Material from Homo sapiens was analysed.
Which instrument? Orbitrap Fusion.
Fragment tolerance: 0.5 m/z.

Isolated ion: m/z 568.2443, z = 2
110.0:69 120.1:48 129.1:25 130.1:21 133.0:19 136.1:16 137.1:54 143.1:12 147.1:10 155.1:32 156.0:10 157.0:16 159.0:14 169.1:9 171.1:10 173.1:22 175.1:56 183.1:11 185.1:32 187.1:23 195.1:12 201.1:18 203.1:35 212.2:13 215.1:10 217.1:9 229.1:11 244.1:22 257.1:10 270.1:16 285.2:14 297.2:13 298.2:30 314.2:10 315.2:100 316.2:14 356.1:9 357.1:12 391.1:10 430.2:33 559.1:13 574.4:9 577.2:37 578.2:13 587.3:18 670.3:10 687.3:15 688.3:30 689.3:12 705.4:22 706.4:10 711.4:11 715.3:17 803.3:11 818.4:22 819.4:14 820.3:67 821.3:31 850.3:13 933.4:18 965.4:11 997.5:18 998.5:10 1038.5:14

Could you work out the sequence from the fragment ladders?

Precursor (2+) at m/z 568.2443: neutral mass 1134.474 Da.

Start at 19.018 (water plus a proton) and follow the y series from the C-terminus:
y 155.1: +136.1 = unidentified residues
y 315.2: +160.1 = C(+57.02)
y 430.2: +115.0 = D
y 577.2: +147.0 = F
y 705.4: +128.2 = K/Q
y 820.3: +114.9 = D
y 933.4: +113.1 = L/I
The gap from the last y ion to the whole peptide (MH+) is 202.1, which corresponds to a gap, perhaps A + M, or D + S, or T + T

b ions in order from the N-terminus, measured from a proton (1.007):
b2 203.1: +202.1 = a gap, perhaps A + M, or D + S, or T + T
b3 316.2: +113.1 = L/I

Together the steps give [202.1]LD(K/Q)FDC[+57.0215][136.1], with each open stretch written as its mass. L = Leu or Ile.

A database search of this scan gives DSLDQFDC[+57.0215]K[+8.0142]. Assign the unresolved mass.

Gap 202.1 -> DS (202.059)
Gap 136.1 -> K[+8.0142] (136.109)
Its calculated mass is 1134.474 Da, and the precursor gives 1134.474.

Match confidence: confident, 99%
Fragment matches: 120.1 immonium F; 137.1 y1-H2O; 155.1 y1; 175.1 a2; 185.1 b2-H2O; 203.1 b2; 297.2 y2-H2O; 298.2 b3-H2O or y2-NH3; 315.2 y2; 316.2 b3; 430.2 y3; 577.2 y4; 578.2 y4 13C; 688.3 b6-H2O or y5-NH3; 705.4 y5; 706.4 y5 13C; 803.3 b7-H2O or y6-NH3; 820.3 y6; 933.4 y7